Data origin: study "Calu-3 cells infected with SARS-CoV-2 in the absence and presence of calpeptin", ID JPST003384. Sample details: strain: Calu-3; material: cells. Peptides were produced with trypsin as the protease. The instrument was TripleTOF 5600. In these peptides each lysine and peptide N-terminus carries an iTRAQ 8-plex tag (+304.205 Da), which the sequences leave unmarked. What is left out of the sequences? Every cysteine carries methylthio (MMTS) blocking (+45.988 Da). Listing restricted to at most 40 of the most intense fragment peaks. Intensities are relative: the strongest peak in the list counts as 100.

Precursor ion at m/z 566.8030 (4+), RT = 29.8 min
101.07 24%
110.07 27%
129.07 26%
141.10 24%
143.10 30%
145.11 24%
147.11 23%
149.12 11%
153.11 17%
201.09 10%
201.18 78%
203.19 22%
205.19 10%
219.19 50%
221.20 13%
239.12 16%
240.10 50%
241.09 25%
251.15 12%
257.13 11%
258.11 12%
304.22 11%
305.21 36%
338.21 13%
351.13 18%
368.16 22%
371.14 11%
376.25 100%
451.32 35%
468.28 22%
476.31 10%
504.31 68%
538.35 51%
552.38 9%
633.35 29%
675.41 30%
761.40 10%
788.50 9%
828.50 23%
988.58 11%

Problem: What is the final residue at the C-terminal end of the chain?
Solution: Lysine (K)

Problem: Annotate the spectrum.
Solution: 101.07 -> immonium Q; 110.07 -> immonium H; 305.21 -> tag ion; 338.21 -> y3^2; 376.25 -> b1; 451.32 -> y1; 476.31 -> a2; 504.31 -> b2; 538.35 -> y2; 633.35 -> b3; 675.41 -> y3; 788.50 -> y4; 988.58 -> y6

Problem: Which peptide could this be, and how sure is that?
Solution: AQEQQQQMAELHSK
Estimated probability: 0.99
Alternatives: -